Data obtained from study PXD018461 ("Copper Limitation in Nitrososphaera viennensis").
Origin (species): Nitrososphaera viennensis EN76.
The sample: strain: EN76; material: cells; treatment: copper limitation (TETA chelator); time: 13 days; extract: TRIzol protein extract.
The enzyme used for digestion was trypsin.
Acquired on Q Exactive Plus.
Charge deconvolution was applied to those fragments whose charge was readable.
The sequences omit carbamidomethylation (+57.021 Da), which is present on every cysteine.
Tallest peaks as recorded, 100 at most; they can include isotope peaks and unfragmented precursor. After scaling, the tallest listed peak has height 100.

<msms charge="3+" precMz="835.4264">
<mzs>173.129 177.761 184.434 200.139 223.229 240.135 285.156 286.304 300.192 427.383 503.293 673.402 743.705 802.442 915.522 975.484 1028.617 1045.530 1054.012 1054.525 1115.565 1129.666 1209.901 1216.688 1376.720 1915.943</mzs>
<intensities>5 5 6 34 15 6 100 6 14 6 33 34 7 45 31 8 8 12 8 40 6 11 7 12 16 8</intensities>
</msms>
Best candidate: GINLGTGSLDAECSTILEGIAKER
P(correct): 0.90
PTMs: only the fixed ones
Protein: Rad50/SbcC-type AAA domain-containing protein (NVIE_009080, A0A060HHU9)
Location: 710-733
Protein's organism: Nitrososphaera viennensis
Neutral mass: 2503.257 Da
Order not fixed by the main ion series: G1-N3, G5-E12, G19-I20, A21-R24
Fragment matches:
200.14 → int(AK)
285.16 → b(3)
503.29 → y(4)
673.40 → y(6)
802.44 → y(7)
915.52 → y(8)
1028.62 → y(9)
1054.01 → y(20) 2+
1129.67 → y(10)
1216.69 → y(11)
1376.72 → y(12)